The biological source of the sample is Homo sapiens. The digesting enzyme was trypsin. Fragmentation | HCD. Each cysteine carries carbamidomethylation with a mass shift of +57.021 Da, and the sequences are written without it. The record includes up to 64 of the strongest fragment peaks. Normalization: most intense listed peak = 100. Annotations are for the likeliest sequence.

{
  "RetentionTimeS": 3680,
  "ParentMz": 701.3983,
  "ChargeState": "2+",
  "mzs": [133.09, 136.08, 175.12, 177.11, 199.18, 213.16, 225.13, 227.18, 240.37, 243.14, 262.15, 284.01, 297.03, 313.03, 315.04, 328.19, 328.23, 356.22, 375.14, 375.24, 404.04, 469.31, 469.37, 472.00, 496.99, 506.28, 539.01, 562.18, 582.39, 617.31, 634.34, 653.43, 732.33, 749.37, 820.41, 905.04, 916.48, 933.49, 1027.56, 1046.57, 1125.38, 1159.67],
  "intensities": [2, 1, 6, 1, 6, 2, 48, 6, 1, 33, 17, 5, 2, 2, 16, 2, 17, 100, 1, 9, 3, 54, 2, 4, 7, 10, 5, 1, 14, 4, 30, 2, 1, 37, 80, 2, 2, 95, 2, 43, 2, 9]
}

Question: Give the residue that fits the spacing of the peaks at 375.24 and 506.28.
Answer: For a gap of 131.04, the match is methionine (M), with residue mass 131.04.

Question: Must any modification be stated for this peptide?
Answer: Affirmative: acetylation on the N-terminus.

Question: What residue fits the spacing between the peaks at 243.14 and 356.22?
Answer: The residue matching the gap of 113.08 is leucine or isoleucine (L/I), residue mass 113.08.

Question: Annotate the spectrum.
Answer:
m/z 175.12: y1
m/z 199.18: LL-CO internal
m/z 213.16: VL internal
m/z 225.13: b2-H2O
m/z 227.18: LL internal
m/z 243.14: b2
m/z 262.15: y2
m/z 328.23: a3
m/z 356.22: b3
m/z 375.14: DQM internal
m/z 375.24: y3
m/z 469.31: b4
m/z 506.28: y4
m/z 582.39: b5
m/z 617.31: y5-NH3
m/z 634.34: y5
m/z 653.43: b6
m/z 749.37: y6
m/z 820.41: y7
m/z 933.49: y8
m/z 1027.56: b9
m/z 1046.57: y9

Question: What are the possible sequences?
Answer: (+42.01)-TVLLLADQMISR [very strong]

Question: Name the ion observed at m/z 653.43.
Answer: Peak m/z 653.43 -> b6: the first 6 residues (TVLLLA), charge 1+.

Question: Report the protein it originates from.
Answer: Casein kinase I isoform delta (CSNK1D, P48730), residues 104 to 115; number of other genes with the same peptide: 1.

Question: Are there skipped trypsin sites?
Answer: Missed cleavages: none.